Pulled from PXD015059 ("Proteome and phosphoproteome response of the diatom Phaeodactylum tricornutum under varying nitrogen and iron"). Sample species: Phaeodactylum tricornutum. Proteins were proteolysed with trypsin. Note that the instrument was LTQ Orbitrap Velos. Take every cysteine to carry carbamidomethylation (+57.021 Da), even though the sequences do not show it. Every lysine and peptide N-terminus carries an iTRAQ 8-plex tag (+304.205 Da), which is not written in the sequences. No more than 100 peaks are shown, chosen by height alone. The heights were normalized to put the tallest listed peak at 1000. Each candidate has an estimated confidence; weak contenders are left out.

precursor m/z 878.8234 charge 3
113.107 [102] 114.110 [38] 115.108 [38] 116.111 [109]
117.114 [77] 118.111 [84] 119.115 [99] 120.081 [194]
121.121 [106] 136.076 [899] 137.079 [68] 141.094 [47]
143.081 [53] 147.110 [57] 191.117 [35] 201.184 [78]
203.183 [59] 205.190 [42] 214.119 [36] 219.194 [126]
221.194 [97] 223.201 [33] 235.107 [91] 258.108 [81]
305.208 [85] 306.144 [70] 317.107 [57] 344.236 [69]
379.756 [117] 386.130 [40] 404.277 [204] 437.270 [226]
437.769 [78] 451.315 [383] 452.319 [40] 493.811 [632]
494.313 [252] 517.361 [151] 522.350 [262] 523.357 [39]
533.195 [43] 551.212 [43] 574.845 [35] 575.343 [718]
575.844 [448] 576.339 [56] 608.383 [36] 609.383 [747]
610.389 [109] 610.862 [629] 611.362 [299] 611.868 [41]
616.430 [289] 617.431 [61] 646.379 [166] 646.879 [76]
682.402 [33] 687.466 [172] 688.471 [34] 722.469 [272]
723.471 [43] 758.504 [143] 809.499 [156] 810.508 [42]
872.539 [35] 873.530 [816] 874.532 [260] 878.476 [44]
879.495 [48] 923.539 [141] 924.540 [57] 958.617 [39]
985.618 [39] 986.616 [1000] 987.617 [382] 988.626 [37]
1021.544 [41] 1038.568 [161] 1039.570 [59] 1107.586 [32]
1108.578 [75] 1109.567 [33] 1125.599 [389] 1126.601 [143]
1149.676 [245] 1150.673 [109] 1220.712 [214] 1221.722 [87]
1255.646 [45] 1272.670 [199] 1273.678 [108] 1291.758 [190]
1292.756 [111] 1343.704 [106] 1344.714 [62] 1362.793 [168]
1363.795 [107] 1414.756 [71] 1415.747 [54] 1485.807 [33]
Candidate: VLVAADLYAAAFSDNSISAK (0.99)
Elemental formula: C105[13C]14H192N28[15N]2O36 | Bonds covered: 19 of 19 | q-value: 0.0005 | Measured neutral mass: 2633.448 Da | Order not fixed by the main ion series: none
Assigned peaks: tag reporter = 113.107, tag reporter = 114.110, tag reporter = 115.108, tag reporter = 116.111, tag reporter = 117.114, tag reporter = 118.111, tag reporter = 119.115, tag reporter = 121.121, immonium Y = 136.076, immonium Y iso1 = 137.079, internal AA = 143.081, internal AAA = 214.119, internal YA = 235.107, internal AAD = 258.108, internal YAA = 306.144, internal SDN = 317.107, b1 = 404.277, y1 = 451.315, y1 iso1 = 452.319, b2 = 517.361, y2 = 522.350, y2 iso1 = 523.357, y3 = 609.383, y3 iso1 = 610.389, b3 = 616.430, b3 iso1 = 617.431, b4 = 687.466, b4 iso1 = 688.471, y4 = 722.469, y4 iso1 = 723.471, b5 = 758.504, y5 = 809.499, y5 iso1 = 810.508, b6 = 873.530, b6 iso1 = 874.532, y6 = 923.539, y6 iso1 = 924.540, a7 = 958.617, b7 = 986.616, b7 iso1 = 987.617, b7 iso2 = 988.626, y7-NH3 = 1021.544, y7 = 1038.568, y7 iso1 = 1039.570, y8-H2O = 1107.586, y8-NH3 = 1108.578, y8 = 1125.599, y8 iso1 = 1126.601, b8 = 1149.676, b8 iso1 = 1150.673, b9 = 1220.712, b9 iso1 = 1221.722, y9-NH3 = 1255.646, y9 = 1272.670, y9 iso1 = 1273.678, b10 = 1291.758, b10 iso1 = 1292.756, y10 = 1343.704, y10 iso1 = 1344.714, b11 = 1362.793, b11 iso1 = 1363.795, y11 = 1414.756